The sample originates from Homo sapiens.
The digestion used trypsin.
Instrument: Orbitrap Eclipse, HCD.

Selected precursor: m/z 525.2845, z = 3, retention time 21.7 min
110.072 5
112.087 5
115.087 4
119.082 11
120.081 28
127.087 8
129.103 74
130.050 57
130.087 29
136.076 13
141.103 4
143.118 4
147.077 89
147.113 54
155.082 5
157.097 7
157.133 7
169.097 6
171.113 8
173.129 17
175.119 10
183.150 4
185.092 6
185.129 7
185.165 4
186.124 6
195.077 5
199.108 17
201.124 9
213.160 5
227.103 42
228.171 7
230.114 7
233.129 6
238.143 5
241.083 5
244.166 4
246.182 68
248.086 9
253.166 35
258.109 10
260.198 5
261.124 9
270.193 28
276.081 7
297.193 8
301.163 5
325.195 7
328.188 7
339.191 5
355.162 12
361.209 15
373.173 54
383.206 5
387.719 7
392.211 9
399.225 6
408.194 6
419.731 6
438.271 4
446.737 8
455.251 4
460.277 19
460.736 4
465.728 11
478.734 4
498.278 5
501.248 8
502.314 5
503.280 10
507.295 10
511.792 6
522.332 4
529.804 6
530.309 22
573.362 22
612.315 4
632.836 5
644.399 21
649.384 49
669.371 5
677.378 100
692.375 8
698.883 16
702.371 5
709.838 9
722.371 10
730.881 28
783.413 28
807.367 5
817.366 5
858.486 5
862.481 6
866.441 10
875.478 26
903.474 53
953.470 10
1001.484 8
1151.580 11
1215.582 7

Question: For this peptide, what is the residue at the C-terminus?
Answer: Lysine, i.e. K.

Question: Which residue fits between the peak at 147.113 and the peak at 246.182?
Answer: With a residue mass of 99.068, valine (V) matches the gap of 99.069.

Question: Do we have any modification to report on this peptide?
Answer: Yes, the peptide is modified: oxidation on M9.

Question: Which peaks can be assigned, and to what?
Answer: imm. R-17 at 112.087 | y1-18 at 129.103 | y1-17 at 130.087 | a2 at 143.118 | y1 at 147.113 | b2 at 171.113 | y2-18 at 228.171 | y2 at 246.182 | int GSR at 301.163 | int IVD at 328.188 | y3 at 361.209 | b8-18^2 at 383.206 | b8^2 at 392.211 | int AIVD at 399.225 | y4 at 460.277 | b9^2 at 465.728 | b10^2 at 501.248 | y5 at 573.362 | y6 at 644.399 | b7 at 669.371 | y14-64^2 at 698.883 | y13^2 at 702.371 | y14-17^2 at 722.371 | y14^2 at 730.881 | b8 at 783.413 | b10 at 1001.484

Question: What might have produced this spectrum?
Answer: IGSRPASNM[Oxidation]AIVDVK 99%

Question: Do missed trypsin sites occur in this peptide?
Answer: It has none.

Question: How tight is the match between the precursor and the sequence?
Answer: Calculation gives m/z 525.2837, hence an error of +1.5 ppm.

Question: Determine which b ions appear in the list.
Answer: b2, b7, b8, b9 and b10.

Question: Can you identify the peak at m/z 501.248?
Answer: The m/z 501.248 peak is b10^2, meaning the first 10 residues (IGSRPASNMA), charge 2+.